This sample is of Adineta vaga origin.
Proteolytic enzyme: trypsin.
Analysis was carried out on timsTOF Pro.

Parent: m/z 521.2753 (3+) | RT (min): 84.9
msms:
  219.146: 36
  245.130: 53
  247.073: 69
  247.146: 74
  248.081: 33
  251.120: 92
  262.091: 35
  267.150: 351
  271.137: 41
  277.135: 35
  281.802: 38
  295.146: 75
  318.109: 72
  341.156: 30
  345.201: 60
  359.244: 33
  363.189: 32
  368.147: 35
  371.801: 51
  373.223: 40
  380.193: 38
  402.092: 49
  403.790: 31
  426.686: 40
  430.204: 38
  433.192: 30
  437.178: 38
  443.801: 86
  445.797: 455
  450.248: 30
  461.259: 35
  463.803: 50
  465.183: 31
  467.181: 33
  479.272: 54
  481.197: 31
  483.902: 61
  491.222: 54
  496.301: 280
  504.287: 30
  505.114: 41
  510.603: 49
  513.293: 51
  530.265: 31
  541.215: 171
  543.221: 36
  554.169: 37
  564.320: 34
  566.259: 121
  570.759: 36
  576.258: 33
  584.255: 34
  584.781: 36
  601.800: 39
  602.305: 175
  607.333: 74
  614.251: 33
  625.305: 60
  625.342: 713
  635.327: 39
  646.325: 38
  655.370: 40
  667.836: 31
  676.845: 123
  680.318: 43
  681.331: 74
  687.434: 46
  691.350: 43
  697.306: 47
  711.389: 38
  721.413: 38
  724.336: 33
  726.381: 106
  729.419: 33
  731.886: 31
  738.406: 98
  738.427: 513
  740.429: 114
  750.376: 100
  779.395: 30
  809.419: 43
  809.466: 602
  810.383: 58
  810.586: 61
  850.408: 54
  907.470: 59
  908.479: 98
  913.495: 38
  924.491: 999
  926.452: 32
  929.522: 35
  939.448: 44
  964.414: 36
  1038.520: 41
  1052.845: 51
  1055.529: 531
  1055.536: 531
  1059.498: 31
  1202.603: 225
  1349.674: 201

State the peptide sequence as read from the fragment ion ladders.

The precursor m/z of 521.2753 at charge 3+ translates to a neutral mass of 1560.804 Da.

y ladder, starting at 19.018 for water plus a proton, read from the C-terminus:
y? 359.244: +340.226 = a gap of unknown composition
y? 496.301: +137.057 = H
y? 625.342: +129.041 = E
y? 738.427: +113.085 = L/I
y? 809.466: +71.039 = A
y? 924.491: +115.025 = D
y? 1055.529: +131.038 = M
y? 1202.603: +147.074 = F
y? 1349.674: +147.071 = F
From the final y ion to the whole peptide (MH+): 212.14 = a gap consistent with L/I + V

That gives <gap 212.14>FFMDALEH<gap 340.226>; these steps do not settle the rest. I and L are not distinguished.

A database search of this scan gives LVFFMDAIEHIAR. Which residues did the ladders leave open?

212.14: LV, 212.152 by calculation
340.226: IAR, 340.222 by calculation
Its calculated mass is 1560.812 Da, and the precursor gives 1560.804.

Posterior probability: 0.90
Fragment ions:
ion	m/z
y3	359.244
y4	496.301
y5	625.342
y6	738.427
y7	809.466
y8	924.491
y9	1055.529
y10	1202.603
y10++	601.800
y11	1349.674
b10++	602.305
y4-NH3	479.272
y5-H2O	607.333
y6-NH3	721.413
y8-NH3	907.470
y9-NH3	1038.520
internal VF	247.146
internal FF-CO	267.150
internal FF	295.146
internal IEH	380.193
internal FMDA	465.183
internal FFMD	541.215